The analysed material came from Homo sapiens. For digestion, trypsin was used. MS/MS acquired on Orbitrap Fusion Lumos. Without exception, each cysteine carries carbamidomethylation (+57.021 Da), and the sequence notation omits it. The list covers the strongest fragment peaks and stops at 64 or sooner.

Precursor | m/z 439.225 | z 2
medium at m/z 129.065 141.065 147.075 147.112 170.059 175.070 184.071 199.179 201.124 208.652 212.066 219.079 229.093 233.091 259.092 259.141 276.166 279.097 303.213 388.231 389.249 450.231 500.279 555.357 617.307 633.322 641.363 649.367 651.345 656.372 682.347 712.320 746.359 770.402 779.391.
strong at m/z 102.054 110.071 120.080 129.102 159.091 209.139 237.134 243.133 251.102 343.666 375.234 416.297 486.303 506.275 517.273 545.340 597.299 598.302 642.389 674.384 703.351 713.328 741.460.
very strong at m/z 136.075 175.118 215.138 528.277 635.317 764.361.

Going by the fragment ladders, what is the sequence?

The precursor at m/z 439.225, charge 2+, has a neutral mass of 876.435 Da.

Take water plus a proton (19.018) as the start and read the y series from the C-terminus:
y1 175.118: +156.100 = R
y2 276.166: +101.048 = T
y3 375.234: +99.068 = V
y4 506.275: +131.041 = M
y5 635.317: +129.042 = E
y6 764.361: +129.044 = E
Taking the last y ion from MH+ leaves 113.08 = L/I

The peptide comes out as LEEMVTR, calculated mass 876.438 Da. The mass differences alone cannot distinguish L from I.

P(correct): 99%
Matched peaks: 175.118 = y1; 276.166 = y2; 375.234 = y3; 506.275 = y4; 635.317 = y5; 764.361 = y6; 243.133 = b2; 259.141 = y2-17; 617.307 = y5-18; 215.138 = a2; 102.054 = Imm-E